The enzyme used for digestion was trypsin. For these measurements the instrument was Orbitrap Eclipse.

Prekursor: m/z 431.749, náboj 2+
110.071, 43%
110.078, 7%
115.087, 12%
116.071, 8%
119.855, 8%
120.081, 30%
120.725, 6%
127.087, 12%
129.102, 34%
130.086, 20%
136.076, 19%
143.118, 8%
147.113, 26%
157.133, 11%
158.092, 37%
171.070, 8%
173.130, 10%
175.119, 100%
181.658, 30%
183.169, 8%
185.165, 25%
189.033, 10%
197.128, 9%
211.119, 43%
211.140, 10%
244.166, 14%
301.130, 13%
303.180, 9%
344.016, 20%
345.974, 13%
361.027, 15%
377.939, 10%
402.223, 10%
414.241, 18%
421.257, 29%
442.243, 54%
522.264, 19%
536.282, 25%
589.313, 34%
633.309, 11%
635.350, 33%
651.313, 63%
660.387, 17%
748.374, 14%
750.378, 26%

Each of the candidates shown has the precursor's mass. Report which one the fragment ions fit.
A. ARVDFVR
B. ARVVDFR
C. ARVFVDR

A. Matched b and y ion counts: 6 for A, 3 for B and 3 for C.

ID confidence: 0.98
Marked peaks: 175.119 = y1, 442.243 = b4, 211.119 = b2-NH3, 158.092 = y1-NH3, 589.313 = b5, 635.350 = y5, 120.081 = imm F, 421.257 = y3, 536.282 = y4